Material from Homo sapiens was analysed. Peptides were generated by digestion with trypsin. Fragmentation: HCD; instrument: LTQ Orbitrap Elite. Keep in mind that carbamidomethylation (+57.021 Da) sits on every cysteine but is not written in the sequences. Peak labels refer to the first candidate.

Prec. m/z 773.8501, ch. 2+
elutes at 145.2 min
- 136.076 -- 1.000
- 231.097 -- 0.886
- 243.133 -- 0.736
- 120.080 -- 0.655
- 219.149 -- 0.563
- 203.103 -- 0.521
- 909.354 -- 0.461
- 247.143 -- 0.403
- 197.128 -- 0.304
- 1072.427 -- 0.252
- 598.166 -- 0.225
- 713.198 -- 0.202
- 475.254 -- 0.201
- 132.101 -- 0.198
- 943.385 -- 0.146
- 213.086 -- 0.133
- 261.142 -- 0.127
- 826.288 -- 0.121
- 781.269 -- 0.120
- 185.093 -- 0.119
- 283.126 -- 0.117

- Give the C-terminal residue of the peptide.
  Residue: leucine or isoleucine (L/I).

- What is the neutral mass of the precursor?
  1545.686 Da, which is the difference m/z − 1.00728 multiplied by 2.

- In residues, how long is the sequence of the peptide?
  Residues: 12.

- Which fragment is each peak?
  132.101 y1
261.142 y2
247.143 b2
475.254 b4
909.354 b7
1072.427 b8
243.133 y2-18
219.149 a2
203.103 int TE-28
213.086 int TE-18
231.097 int TE
120.080 imm F
136.076 imm Y

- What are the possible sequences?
    VFLDCCNYITEL - confident

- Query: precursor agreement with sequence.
  Referenced to the computed m/z of 773.8495, the error is +0.8 ppm.

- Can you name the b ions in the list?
  b2, b4, b7 and b8.

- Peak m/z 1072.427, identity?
  At m/z 1072.427: b8, corresponding to the first 8 residues (VFLDCCNY), charge 1+.

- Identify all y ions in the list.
  y1 and y2.